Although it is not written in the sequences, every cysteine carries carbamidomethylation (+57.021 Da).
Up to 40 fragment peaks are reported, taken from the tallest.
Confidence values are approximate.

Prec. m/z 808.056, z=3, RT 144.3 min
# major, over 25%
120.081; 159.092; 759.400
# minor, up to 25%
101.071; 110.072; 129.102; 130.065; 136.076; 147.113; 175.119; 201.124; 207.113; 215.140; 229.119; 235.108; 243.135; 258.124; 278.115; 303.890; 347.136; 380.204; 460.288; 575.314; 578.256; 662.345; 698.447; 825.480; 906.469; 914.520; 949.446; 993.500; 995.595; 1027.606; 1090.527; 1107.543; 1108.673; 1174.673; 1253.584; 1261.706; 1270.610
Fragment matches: 175.12 = y1 +R, 460.29 = y4 +ATL, 575.31 = y5 +D, 662.35 = y6 +S, 759.40 = y7 +P, 380.20 = y7++, 906.47 = y8 +F, 993.50 = y9 +S, 1107.54 = y10 +N, 1270.61 = y11 +Y, 235.11 = b2 +SF, 578.26 = b5 +QNT, 1253.58 = y11-NH3, 949.45 = b9-NH3, 207.11 = a2, 215.14 = int TL, 258.12 = int AW, 278.12 = int YN, 101.07 = Imm-Q, 120.08 = Imm-F, 136.08 = Imm-Y, 159.09 = Imm-W
Candidates, best first:
1) SFQNTGFLAWYNSFPSDATLR - 0.99
Elemental formula: C112H156N28O33 | Calculated monoisotopic mass: 2421.1390 Da | Bonds covered: 11 of 20 | Protein match: Scavenger receptor cysteine-rich domain-containing protein DMBT1 (DMBT1, Q9UGM3) | Position in protein: 1864-1884 | Taxon: Homo sapiens | Precursor neutral mass: 2421.146 Da | Stretches of unproven order: S1-F2, Q3-T5, G6-W10, A18-L20

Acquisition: Sample source (organism): Homo sapiens. Recorded for this sample: material: stimulated saliva; extract: LysC and trypsin digest; method: nano-LC C18 reversed phase, Q Exactive HF, top12 DDA HCD. The spectra were recorded with HCD fragmentation.